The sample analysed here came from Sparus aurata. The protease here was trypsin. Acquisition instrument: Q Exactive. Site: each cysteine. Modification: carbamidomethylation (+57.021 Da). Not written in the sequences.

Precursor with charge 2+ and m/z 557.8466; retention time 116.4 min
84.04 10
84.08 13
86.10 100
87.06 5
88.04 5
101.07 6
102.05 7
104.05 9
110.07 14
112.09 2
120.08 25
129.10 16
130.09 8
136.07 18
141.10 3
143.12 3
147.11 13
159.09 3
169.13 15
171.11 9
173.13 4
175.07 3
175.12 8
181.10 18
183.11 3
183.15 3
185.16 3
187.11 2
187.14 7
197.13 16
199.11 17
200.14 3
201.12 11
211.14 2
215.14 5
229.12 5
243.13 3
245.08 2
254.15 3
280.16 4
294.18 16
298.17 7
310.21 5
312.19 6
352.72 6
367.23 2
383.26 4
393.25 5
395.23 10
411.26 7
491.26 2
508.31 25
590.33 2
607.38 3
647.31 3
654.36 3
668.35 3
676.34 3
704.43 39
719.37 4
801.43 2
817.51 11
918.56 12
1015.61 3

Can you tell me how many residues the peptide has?
It has 10 residues.

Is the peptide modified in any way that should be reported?
No modifications to list.

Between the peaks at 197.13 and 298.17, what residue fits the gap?
The gap comes to 101.04. The residue that fits is threonine (T), residue mass 101.05.

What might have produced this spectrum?
#1 VPTLPVITFK (0.99)

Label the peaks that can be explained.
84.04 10 ?
84.08 13 Imm-K-NH3
86.10 100 Imm-L/I
87.06 5 ?
88.04 5 ?
101.07 6 ?
102.05 7 ?
104.05 9 ?
110.07 14 ?
112.09 2 ?
120.08 25 Imm-F
129.10 16 y1-H2O
130.09 8 y1-NH3
136.07 18 ?
141.10 3 ?
143.12 3 ?
147.11 13 y1
159.09 3 ?
169.13 15 a2
171.11 9 int PT-CO
173.13 4 ?
175.07 3 ?
175.12 8 ?
181.10 18 int PT-H2O
183.11 3 ?
183.15 3 int LP-CO
185.16 3 ?
187.11 2 ?
187.14 7 int TL-CO
197.13 16 b2
199.11 17 int PT
200.14 3 ?
201.12 11 ?
211.14 2 int LP
215.14 5 int TL
229.12 5 ?
243.13 3 ?
245.08 2 ?
254.15 3 ?
280.16 4 b3-H2O
294.18 16 y2
298.17 7 b3
310.21 5 int LPV
312.19 6 int PTL
352.72 6 y6++
367.23 2 ?
383.26 4 a4
393.25 5 b4-H2O
395.23 10 y3
411.26 7 b4
491.26 2 ?
508.31 25 b5
590.33 2 ?
607.38 3 b6
647.31 3 ?
654.36 3 ?
668.35 3 ?
676.34 3 ?
704.43 39 y6
719.37 4 ?
801.43 2 ?
817.51 11 y7
918.56 12 y8
1015.61 3 y9

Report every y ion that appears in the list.
y1, y2, y3, y6, y7, y8 and y9.

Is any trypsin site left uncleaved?
No site was missed.

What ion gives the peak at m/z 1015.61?
The ion observed at m/z 1015.61 is y9. It represents the last 9 residues (PTLPVITFK), charge 1+.

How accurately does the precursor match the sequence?
Theory gives m/z 557.8472; the error is then -1.0 ppm.